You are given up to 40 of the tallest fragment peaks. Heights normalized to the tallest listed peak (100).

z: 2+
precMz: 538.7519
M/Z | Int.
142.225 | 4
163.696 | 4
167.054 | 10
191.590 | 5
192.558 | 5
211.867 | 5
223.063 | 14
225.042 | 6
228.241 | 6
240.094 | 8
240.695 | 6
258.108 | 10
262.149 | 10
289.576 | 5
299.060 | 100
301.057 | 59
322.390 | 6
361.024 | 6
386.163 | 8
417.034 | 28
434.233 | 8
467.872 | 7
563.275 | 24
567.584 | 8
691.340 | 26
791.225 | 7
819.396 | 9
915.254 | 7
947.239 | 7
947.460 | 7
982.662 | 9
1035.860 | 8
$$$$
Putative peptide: AGEQQETASR
Confidence in the match: 99%
Other contenders: none in contention
PTMs: none
Intensity explained: 24%
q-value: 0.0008
From protein: Nuclear mitotic apparatus protein 1 (NUMA1, Q14980)
Residues: 926-935
Organism: Homo sapiens
Order taken from the database: A1-E3, T7-A8, S9-R10
Annotation: 240.094 [b3-H2O], 258.108 [b3], 262.149 [y2], 386.163 [b4], 434.233 [y4], 563.275 [y5], 691.340 [y6], 819.396 [y7]

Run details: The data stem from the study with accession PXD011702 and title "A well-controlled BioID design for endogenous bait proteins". Biological source: Homo sapiens. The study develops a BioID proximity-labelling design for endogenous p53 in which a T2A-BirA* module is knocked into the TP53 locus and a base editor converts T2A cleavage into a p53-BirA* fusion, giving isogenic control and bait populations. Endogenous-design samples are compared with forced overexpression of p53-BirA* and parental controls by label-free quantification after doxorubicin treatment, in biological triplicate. Recorded for this sample: strain: HCT116; material: cells; treatment: doxorubicin and biotin; dose: doxorubicin 1 µM; biotin 50 µM; time: 24 h; medium: McCoy's 5A with dialyzed FBS; extract: streptavidin enrichment of biotinylated proteins. Peptides were generated by digestion with trypsin. Which instrument? Q Exactive. Fragments with a clear isotope pattern were recalculated as singly charged ions.